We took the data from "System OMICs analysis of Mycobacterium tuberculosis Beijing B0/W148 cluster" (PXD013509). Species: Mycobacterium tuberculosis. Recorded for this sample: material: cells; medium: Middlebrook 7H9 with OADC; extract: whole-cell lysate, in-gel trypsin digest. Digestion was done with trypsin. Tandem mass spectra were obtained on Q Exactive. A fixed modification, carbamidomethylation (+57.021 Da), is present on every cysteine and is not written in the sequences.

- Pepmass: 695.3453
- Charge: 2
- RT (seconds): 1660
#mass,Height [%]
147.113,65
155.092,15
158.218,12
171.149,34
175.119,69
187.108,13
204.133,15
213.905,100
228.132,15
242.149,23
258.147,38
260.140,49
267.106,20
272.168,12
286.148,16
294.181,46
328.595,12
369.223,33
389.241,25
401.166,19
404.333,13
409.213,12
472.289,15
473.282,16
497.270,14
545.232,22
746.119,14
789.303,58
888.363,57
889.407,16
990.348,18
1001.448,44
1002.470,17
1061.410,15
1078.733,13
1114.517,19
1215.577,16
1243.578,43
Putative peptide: GRTDDEDVLLEK
Match confidence: 99%
Mods: none
Formula: C57H96N16O24
Theoretical neutral mass: 1388.6783 Da
Precursor mass error: -1.6 ppm
Share of listed intensity explained: 37%
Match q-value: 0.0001
Protein: Anthranilate synthase component 1 (trpE, P9WFX3)
Residues: 329-340
Taxon: Mycobacterium tuberculosis
Residues whose order the peaks leave open: G1-D5, E6-D7
Assigned peaks:
147.113,y1
258.147,y2-H2O
389.241,y3
545.232,b5
789.303,b7
888.363,b8
1001.448,b9
1114.517,b10
1215.577,a11
1243.578,b11